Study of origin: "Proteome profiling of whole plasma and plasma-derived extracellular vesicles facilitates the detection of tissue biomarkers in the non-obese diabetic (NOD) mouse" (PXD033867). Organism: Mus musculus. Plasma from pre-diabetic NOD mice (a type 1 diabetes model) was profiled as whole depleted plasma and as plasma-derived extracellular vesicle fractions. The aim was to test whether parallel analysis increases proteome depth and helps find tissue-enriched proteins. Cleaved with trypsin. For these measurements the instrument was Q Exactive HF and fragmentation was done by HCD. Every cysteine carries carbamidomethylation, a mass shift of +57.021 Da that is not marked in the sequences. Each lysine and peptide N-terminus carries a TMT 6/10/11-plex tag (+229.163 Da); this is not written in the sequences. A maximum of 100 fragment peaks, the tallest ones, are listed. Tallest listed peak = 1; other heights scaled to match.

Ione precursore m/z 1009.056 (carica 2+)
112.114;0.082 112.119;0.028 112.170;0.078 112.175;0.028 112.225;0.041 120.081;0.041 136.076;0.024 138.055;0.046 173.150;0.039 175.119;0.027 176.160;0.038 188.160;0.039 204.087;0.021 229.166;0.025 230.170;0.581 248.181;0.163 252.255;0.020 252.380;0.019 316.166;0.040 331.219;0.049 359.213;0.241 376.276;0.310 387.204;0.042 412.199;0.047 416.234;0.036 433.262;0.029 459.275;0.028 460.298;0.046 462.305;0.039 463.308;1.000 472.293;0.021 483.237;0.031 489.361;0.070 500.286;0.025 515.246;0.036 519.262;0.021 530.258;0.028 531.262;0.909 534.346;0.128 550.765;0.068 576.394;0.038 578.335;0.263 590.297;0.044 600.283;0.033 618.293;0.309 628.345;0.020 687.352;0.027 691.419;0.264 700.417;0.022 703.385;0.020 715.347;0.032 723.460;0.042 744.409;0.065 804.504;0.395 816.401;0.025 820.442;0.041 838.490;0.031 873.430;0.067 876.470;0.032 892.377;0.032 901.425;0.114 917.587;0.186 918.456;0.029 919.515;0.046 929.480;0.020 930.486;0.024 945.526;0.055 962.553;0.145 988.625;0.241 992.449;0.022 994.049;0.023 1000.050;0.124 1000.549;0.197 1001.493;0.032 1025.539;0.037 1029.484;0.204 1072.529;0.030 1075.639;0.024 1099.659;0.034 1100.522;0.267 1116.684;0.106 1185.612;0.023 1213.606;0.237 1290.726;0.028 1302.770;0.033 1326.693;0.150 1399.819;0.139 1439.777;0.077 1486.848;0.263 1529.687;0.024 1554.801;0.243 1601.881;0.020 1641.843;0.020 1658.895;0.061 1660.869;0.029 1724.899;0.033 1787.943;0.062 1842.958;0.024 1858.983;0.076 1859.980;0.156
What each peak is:
mz,ion
230.170,whole tag
331.219,a1
359.213,b1
376.276,y1
412.199,int PWQ
416.234,b2
463.308,y2
483.237,int PWQA
531.262,b3
578.335,y3
590.297,a4
600.283,b4-H2O
618.293,b4
687.352,a5
691.419,y4
700.417,y10(2+)
715.347,b5
804.504,y5
873.430,a6
901.425,b6
917.587,y6
988.625,y7
1000.050,precursor-H2O(2+)
1000.549,precursor-NH3(2+)
1001.493,a7
1029.484,b7
1072.529,a8
1099.659,y8-NH3
1100.522,b8
1116.684,y8
1185.612,a9
1213.606,b9
1302.770,y9
1326.693,b10
1399.819,y10
1439.777,b11
1486.848,y11
1554.801,b12
1601.881,y12
1641.843,b13
1658.895,y13
Peptide candidates:
1. Q(deam)GDSPWQAILLDSK (prob. 99%)
Modifications: deamidation on Q1 | Formula: C85[13C]8H147N19[15N]2O28 | Calculated mass: 2016.0934 Da | Cleavages seen: 13 of 13 | Protein: Vitamin K-dependent protein C (Proc, P33587) | Protein positions: 220-233 | Organism: Mus musculus | Neutral mass: 2016.097 Da